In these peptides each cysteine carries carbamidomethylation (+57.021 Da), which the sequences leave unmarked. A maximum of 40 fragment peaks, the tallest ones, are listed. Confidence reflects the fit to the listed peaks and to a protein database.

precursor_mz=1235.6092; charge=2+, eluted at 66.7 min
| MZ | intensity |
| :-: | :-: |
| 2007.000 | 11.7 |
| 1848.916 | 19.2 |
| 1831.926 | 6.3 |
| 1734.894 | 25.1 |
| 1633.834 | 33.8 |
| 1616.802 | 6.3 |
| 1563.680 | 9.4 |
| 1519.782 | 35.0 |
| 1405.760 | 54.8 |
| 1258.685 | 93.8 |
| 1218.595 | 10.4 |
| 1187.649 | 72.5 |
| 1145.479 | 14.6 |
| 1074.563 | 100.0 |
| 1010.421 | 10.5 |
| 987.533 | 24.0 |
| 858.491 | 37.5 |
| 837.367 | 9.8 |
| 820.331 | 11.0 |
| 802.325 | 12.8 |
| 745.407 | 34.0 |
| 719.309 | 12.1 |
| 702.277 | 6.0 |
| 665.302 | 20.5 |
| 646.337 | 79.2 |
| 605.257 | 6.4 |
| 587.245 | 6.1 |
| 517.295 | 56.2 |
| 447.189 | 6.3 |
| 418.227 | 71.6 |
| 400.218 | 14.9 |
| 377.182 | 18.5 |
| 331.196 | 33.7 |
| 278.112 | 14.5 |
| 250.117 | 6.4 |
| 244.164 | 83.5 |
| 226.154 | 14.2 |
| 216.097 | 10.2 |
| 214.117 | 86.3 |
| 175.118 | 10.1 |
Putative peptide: VNYSGTNTNNFALSELVEVSSPK
ID confidence: 0.99
Molecular formula: C107H168N28O39
Calculated monoisotopic mass: 2469.2023 Da
Share of listed intensity explained: 89%
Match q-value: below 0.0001
Protein's organism: Phaeodactylum tricornutum
Stretches of unproven order: V1-N2, G5-T6, P22-K23
Labelled peaks: b2+ (214.117) | internal TN (216.097) | y2-H2O+ (226.154) | y2+ (244.164) | internal NY-CO (250.117) | internal NY (278.112) | y3+ (331.196) | b3+ (377.182) | y4-H2O+ (400.218) | y4+ (418.227) | b4-NH3+ (447.189) | y5+ (517.295) | b6-NH3+ (605.257) | y6+ (646.337) | y7+ (745.407) | b8+ (837.367) | y8+ (858.491) | y9+ (987.533) | y10+ (1074.563) | y11+ (1187.649) | y12+ (1258.685) | y13+ (1405.760) | y14+ (1519.782) | y15-NH3+ (1616.802) | y15+ (1633.834) | y16+ (1734.894) | y17+ (1848.916) | y19+ (2007.000)

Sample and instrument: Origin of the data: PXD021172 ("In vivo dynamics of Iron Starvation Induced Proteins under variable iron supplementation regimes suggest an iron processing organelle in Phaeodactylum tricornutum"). Species sampled: Phaeodactylum tricornutum. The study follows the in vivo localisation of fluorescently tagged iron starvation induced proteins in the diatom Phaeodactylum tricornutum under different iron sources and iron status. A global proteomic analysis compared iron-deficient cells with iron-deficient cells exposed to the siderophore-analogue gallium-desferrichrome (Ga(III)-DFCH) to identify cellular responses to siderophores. Recorded for this sample: material: cells. The proteins were cleaved with trypsin. Spectra from Q Exactive Plus.